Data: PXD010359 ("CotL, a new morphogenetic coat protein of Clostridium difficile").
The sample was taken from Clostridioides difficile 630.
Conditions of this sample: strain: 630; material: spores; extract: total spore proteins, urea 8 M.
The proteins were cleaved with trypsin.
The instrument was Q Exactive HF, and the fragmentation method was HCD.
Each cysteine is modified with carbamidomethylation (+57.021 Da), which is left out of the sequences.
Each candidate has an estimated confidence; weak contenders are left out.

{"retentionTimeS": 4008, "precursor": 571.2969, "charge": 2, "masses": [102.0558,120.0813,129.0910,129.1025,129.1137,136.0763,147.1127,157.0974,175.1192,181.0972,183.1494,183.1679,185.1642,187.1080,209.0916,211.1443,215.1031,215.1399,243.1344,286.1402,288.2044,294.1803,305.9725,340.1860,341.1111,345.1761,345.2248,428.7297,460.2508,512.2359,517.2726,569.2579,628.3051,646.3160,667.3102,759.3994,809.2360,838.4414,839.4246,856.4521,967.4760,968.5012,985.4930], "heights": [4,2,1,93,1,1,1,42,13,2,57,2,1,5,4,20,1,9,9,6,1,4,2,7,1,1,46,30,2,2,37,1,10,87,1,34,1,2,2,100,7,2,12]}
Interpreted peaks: 175.1192 y1 +R | 288.2044 y2 +I | 345.2248 y3 +G | 460.2508 y4 +D | 517.2726 y5 +G | 646.3160 y6 +E | 759.3994 y7 +I | 856.4521 y8 +P | 428.7297 y8^2 | 985.4930 y9 +E | 157.0974 b1 +[+43.0058]-I | 286.1402 b2 +E | 967.4760 b9 | 628.3051 y6-18 | 838.4414 y8-18 | 839.4246 y8-17 | 129.1025 a1 | 183.1494 internal PI-28 | 211.1443 internal PI | 215.1399 internal IE-28 | 243.1344 internal IE | 340.1860 internal EPI | 512.2359 internal PIEGD | 569.2579 internal PIEGDG | 102.0558 imm E | 129.1137 imm R
Assignment: [+43.0058]-IEPIEGDGIR (90%)
Modified residues: carbamylation on the N-terminus
Precursor mass error: +1.5 ppm
Explained intensity: 95%
Backbone bonds with an ion: 9 of 9
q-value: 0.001
Organism: Clostridioides difficile
Order taken from the database: none